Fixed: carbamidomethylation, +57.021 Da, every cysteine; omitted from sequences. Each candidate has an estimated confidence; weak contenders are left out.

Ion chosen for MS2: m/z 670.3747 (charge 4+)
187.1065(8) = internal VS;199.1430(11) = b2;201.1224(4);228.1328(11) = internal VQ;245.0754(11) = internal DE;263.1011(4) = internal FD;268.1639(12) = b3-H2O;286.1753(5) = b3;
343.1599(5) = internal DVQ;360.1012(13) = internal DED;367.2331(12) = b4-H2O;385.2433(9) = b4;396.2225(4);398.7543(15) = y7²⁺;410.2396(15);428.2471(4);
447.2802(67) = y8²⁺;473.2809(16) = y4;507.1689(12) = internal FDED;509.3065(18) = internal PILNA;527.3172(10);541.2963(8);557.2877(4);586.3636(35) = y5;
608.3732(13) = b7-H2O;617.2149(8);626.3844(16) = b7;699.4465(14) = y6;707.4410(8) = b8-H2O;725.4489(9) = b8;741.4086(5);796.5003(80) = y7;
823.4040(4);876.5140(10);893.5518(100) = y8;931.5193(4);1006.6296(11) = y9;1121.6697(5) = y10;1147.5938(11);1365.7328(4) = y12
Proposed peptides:
  VVSVIGAVVDVQFDEDLPPILNALR (99%)
Matched intensity: 85%; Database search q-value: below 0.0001; Protein's organism: Mytilus edulis; Precursor neutral mass: 2677.470 Da

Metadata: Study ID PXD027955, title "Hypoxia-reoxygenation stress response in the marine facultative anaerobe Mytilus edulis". Species: Mytilus edulis. Experimental condition: material: digestive gland mitochondria; extract: phosphoprotein enrichment; treatment: normoxic control. Proteolysis: trypsin. Acquisition was done on Q Exactive.